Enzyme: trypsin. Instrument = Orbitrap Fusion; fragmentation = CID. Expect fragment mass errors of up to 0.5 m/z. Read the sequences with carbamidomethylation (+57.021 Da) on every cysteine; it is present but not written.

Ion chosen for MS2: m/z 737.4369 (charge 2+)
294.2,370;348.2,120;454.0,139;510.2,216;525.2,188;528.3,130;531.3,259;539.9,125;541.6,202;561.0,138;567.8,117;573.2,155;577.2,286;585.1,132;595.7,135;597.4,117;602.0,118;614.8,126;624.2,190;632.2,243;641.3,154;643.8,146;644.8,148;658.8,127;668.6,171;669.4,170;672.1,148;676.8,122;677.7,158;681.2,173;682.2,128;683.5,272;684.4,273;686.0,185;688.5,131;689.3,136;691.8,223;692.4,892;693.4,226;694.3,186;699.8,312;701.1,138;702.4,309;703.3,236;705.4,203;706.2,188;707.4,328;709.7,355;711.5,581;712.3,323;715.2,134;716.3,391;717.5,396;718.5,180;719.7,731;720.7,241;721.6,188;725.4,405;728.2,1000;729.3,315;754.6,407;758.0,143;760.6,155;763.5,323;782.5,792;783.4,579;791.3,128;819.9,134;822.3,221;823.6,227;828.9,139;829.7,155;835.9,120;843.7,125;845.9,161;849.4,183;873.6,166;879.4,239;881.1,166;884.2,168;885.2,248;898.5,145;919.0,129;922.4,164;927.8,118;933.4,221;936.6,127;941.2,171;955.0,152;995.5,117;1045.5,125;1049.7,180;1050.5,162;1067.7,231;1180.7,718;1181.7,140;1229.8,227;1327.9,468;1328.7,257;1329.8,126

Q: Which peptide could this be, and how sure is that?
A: ARAELGLAPSTLFK - near certain

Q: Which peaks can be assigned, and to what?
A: 294.2 = y2; 692.4 = y6; 763.5 = y7; 702.4 = y13 2+; 711.5 = b7; 782.5 = b8; 1067.7 = b11; 1180.7 = b12; 1327.9 = b13; 1049.7 = b11-H2O; 728.2 = precursor-H2O 2+; 693.4 = y6 isotope; 1181.7 = b12 isotope; 1328.7 = b13 isotope